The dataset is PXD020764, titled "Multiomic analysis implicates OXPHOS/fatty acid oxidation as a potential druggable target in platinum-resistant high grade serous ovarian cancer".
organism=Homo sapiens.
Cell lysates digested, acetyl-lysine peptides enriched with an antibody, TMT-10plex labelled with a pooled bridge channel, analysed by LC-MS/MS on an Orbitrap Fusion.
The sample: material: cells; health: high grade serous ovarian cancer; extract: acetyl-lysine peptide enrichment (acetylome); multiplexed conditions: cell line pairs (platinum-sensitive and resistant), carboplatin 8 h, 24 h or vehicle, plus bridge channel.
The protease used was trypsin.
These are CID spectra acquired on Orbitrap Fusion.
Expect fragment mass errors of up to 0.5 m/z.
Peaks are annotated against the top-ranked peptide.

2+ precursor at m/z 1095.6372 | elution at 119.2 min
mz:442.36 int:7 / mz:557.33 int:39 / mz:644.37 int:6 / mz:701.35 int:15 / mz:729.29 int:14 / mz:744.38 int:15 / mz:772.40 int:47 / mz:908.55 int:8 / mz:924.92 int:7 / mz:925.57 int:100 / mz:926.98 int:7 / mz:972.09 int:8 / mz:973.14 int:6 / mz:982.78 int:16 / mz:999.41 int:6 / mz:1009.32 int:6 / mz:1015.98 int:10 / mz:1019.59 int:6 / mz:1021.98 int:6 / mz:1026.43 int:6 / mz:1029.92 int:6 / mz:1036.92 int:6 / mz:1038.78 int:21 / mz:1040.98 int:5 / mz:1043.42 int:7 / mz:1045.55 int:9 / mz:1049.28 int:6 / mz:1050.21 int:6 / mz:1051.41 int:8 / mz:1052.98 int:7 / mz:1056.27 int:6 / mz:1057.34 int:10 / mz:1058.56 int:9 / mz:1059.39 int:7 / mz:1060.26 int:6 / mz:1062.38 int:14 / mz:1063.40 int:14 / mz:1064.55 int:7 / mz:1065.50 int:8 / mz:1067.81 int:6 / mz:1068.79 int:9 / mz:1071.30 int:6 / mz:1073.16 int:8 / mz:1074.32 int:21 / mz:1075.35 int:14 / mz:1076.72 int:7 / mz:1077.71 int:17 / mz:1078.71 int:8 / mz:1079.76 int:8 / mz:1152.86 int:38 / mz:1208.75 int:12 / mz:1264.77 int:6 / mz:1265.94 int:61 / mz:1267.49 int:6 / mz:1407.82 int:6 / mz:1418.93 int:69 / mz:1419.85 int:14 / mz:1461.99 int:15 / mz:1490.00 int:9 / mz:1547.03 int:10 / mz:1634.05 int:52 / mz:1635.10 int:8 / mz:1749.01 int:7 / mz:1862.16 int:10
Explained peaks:
| m/z | ion |
|---|---|
| 729.29 | y7 |
| 925.57 | y9 |
| 1038.78 | y10 |
| 1208.75 | y11 |
| 1418.93 | y13 |
| 1490.00 | y14 |
| 1547.03 | y15 |
| 1634.05 | y16 |
| 1749.01 | y17 |
| 1862.16 | y18 |
| 442.36 | b2 |
| 557.33 | b3 |
| 644.37 | b4 |
| 701.35 | b5 |
| 772.40 | b6 |
| 982.78 | b8 |
| 1152.86 | b9 |
| 1265.94 | b10 |
| 1461.99 | b12 |
| 908.55 | y9-NH3 |
| 744.38 | a6 |
| 1419.85 | y13 isotope |
| 1635.10 | y16 isotope |
Likeliest peptide: [TMT6plex]-VLDSGAPIK[Acetyl]IPVGPETLGR
Match confidence: 0.99
Mods: a TMT 6/10/11-plex tag on the N-terminus and acetylation on K9 | Elemental formula: C96[13C]4H169N24[15N]O29 | Theoretical neutral mass: 2189.2623 Da | Matched intensity: 64% | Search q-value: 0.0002 | From protein: ATP synthase F(1) complex subunit beta, mitochondrial (ATP5F1B, P06576) | Location: 125-143 | Species: Homo sapiens | Order not shown by the fragments: P7-I8, P11-V12, G13-R19